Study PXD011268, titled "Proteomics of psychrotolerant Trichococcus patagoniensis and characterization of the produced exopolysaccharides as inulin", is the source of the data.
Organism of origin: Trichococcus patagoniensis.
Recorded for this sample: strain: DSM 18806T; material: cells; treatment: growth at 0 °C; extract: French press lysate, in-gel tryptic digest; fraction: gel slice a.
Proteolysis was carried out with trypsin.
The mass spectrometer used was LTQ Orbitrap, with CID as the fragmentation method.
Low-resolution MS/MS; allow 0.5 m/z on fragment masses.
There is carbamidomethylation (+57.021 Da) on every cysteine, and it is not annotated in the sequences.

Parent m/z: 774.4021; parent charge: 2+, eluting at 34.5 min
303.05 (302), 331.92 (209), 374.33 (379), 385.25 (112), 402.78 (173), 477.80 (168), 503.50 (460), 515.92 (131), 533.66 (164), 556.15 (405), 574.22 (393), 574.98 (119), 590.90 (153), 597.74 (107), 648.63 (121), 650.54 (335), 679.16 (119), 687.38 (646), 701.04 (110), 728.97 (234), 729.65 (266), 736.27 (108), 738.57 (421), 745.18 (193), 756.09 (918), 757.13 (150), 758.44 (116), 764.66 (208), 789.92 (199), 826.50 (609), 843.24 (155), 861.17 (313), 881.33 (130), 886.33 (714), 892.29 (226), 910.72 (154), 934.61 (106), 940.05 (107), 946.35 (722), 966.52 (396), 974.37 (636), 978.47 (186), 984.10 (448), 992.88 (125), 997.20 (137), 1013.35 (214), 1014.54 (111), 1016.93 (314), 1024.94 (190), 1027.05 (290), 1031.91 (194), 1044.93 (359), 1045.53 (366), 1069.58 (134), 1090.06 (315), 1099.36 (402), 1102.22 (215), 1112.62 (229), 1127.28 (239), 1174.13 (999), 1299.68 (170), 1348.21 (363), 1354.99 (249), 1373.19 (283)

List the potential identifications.
M[Oxidation]TTALQQAIAEAQR (0.99)

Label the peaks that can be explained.
886.33 y8+
687.38 y6+
974.37 b9+
574.22 y5+
374.33 y3+
1045.53 b10+
650.54 y12++
861.17 b8+
303.05 y2+
1127.28 y10+
331.92 b3-H2O+
1299.68 y12+
843.24 b8-H2O+
758.44 y7+
701.04 y13++

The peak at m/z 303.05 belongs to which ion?
The signal at m/z 303.05 corresponds to y2+, namely the last 2 residues (QR), charge 1+.

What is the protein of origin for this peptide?
Chaperone protein ClpB (clpB, A0A2T5IAE4), residues 6 to 19.

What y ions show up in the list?
y2, y3, y5, y6, y7, y8, y10, y12 and y13.